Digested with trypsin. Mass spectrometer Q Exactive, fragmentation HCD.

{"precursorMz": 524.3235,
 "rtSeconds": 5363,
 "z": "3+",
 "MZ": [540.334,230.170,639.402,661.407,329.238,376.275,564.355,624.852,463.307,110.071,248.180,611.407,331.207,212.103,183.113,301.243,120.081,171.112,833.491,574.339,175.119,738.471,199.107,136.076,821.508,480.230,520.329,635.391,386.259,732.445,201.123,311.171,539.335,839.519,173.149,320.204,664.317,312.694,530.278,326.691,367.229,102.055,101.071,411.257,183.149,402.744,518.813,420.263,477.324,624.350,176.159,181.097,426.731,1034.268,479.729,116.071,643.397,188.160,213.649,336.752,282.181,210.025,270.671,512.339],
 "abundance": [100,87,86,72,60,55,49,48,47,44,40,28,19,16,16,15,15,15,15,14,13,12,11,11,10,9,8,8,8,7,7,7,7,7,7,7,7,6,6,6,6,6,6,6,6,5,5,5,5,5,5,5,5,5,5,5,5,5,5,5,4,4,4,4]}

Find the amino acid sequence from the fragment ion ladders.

Precursor m/z 524.3235, charge 3+, neutral mass 1569.949 Da.

Take water plus a proton (19.018) as the start and read the y series from the C-terminus:
y1 376.275: +357.257 = K(+229.16)
y2 463.307: +87.032 = S
y3 564.355: +101.048 = T
y4 661.407: +97.052 = P
y5 732.445: +71.038 = A
y6 833.491: +101.046 = T
Taking the last y ion from MH+ leaves 737.46 = a gap, left open

b ladder from the N-terminus, baseline proton = 1.007:
b1 329.238: +328.231 = V with the terminal +229.16
b3 540.334: +211.096 = a gap that could be N + P
b4 639.402: +99.068 = V
b5 738.471: +99.069 = V
b6 839.519: +101.048 = T

These steps get as far as (tmt)-V{211.096}VVTAPTSK(tmt), leaving the gaps open.

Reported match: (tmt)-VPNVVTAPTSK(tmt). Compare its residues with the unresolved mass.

PN accounts for the 211.096 gap (calc. 211.096).
Calculated mass 1569.950 Da; observed 1569.949 Da.

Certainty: confident, 99%
Marked peaks:
540.334: b3
230.170: intact tag
639.402: b4
661.407: y4
329.238: b1
376.275: y1
564.355: y3
463.307: y2
611.407: a4
331.207: y4^2+
212.103: int PN
183.113: int VT-H2O
301.243: a1
171.112: int PT-CO
833.491: y6
738.471: b5
199.107: int PT
821.508: b6-H2O
732.445: y5
201.123: int VT
311.171: int PNV
839.519: b6
181.097: int PT-H2O
643.397: y4-H2O
512.339: a3